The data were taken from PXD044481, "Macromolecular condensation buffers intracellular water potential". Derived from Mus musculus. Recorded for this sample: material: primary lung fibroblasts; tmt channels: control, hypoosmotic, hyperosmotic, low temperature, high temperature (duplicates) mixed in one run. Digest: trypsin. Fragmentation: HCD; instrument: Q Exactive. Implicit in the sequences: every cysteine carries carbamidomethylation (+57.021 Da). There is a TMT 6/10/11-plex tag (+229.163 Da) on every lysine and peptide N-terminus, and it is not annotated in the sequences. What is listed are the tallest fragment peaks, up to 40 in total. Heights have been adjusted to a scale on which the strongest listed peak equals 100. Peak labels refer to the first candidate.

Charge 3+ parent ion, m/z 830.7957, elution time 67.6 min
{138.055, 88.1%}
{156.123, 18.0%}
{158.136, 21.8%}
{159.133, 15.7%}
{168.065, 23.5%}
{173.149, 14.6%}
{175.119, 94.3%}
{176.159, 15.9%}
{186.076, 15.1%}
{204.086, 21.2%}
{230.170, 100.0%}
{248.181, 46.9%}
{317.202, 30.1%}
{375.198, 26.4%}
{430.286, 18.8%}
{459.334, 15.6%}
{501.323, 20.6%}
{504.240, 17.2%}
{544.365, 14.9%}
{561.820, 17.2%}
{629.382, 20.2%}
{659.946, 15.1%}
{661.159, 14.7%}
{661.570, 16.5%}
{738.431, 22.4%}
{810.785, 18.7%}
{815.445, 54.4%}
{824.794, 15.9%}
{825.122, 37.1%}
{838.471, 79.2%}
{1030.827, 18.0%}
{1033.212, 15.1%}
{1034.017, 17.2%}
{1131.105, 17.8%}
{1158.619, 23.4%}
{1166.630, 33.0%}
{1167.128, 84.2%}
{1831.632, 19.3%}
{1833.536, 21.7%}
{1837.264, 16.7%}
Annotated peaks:
- y1, 175.119
- y3, 375.198
- y4, 504.240
- y8 2+, 738.431
- y10 2+, 838.471
- b1, 317.202
- b2, 430.286
- b3, 501.323
- b4, 629.382
- b6, 815.445
- p-H2O 3+, 824.794
- p-NH3 3+, 825.122
- intact tag, 230.170
Peptide call: SLAQADAEKQKEEAER, 99%
Modifications: only the fixed ones; Molecular formula: C97[13C]12H183N26[15N]3O36; Theoretical neutral mass: 2489.3694 Da; Precursor error: -1.7 ppm; Share of listed intensity explained: 45%; Bonds covered: 9 of 15; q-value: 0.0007; Protein match: Plectin (Plec, Q9QXS1); Location: 1801-1816; Observed mass: 2489.365 Da